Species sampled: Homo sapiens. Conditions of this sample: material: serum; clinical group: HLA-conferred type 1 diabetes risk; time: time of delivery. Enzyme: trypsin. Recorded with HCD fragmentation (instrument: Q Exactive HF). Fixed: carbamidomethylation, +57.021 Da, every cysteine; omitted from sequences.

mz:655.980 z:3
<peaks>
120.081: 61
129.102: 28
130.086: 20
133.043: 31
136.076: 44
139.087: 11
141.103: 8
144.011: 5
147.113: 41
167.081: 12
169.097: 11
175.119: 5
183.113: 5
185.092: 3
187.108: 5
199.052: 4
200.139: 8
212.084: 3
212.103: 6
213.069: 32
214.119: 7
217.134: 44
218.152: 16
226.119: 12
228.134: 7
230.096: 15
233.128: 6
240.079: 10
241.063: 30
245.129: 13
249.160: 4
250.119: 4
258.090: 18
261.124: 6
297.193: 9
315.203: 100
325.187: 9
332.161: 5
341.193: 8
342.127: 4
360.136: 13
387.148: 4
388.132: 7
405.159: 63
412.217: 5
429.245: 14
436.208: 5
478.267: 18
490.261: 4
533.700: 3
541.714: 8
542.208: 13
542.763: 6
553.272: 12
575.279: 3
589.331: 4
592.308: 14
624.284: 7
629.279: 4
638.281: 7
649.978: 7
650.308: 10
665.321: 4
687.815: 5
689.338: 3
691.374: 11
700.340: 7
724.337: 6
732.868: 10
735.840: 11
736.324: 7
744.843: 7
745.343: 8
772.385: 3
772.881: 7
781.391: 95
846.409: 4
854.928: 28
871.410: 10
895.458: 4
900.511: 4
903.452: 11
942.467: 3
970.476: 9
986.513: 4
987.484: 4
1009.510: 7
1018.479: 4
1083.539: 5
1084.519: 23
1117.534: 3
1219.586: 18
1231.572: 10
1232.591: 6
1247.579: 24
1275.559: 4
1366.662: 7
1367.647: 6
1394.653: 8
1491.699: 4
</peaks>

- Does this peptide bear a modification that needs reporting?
  None.

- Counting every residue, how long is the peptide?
  17 residues in total.

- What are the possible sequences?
  CPFPSRPDNGFVNYPAK
Est. probability: 0.99
Close rivals: n/a

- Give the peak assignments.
  147.113	y1
218.152	y2
315.203	y3
478.267	y4
592.308	y5
691.374	y6
895.458	y8
1009.510	y9
732.868	y13(2+)
781.391	y14(2+)
854.928	y15(2+)
903.452	y16(2+)
258.090	b2
405.159	b3
745.343	b6
1275.559	b11
638.281	b11(2+)
687.815	b12(2+)
744.843	b13(2+)
129.102	y1-H2O
130.086	y1-NH3
200.139	y2-H2O
297.193	y3-H2O
575.279	y5-NH3
772.385	y14-H2O(2+)
772.881	y14-NH3(2+)
846.409	y15-NH3(2+)
240.079	b2-H2O
387.148	b3-H2O
629.279	b11-H2O(2+)
735.840	b13-H2O(2+)
736.324	b13-NH3(2+)
133.043	a1
230.096	a2
649.978	prec-H2O(3+)
650.308	prec-NH3(3+)
141.103	internal PA-CO
167.081	internal PS-H2O
169.097	internal PA
185.092	internal PS
214.119	internal VN
217.134	internal PF-CO
233.128	internal YP-CO
245.129	internal PF
261.124	internal YP
332.161	internal FPS
341.193	internal PSR
553.272	internal PSRPD
120.081	imm F
136.076	imm Y